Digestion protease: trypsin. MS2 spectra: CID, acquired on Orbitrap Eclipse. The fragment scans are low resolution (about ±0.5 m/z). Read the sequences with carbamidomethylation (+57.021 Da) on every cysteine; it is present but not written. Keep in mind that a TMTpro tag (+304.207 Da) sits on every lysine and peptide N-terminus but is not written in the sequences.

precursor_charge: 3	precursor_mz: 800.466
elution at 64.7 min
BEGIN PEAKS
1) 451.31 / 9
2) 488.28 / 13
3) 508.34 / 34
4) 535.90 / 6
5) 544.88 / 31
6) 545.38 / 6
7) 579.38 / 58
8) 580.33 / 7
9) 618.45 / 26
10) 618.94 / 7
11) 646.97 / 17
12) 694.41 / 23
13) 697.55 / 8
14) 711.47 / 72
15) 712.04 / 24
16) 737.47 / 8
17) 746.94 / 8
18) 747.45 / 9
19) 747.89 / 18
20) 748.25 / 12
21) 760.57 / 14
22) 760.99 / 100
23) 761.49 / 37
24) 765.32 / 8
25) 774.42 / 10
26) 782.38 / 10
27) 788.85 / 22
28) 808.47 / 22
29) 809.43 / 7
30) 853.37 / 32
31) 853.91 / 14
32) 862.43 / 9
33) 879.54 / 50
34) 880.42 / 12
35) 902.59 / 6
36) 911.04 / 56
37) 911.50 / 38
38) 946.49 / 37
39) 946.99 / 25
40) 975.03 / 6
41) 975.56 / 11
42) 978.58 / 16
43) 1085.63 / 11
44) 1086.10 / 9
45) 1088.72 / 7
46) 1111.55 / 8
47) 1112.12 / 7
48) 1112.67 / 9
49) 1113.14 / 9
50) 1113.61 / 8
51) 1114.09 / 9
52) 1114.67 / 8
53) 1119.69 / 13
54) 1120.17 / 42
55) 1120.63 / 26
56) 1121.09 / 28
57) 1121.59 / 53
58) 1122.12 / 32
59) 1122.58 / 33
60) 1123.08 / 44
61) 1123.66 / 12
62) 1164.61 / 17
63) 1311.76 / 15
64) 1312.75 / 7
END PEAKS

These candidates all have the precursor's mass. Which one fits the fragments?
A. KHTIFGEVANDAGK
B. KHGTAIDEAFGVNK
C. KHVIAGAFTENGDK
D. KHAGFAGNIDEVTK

A = KHTIFGEVANDAGK.

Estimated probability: 0.99
Fragment ions: 451.31 y1, 488.28 b3^2, 508.34 y2, 544.88 b4^2, 579.38 y3, 580.33 y3+i, 618.45 b5^2, 646.97 b6^2, 694.41 y4, 711.47 b7^2, 737.47 b1, 760.99 b8^2, 808.47 y5, 809.43 y5+i, 853.37 b10^2, 862.43 y6-17, 879.54 y6, 880.42 y6+i, 911.04 b11^2, 946.49 b12^2, 975.03 b13^2, 978.58 y7, 1088.72 b4, 1164.61 y9, 1311.76 y10, 1312.75 y10+i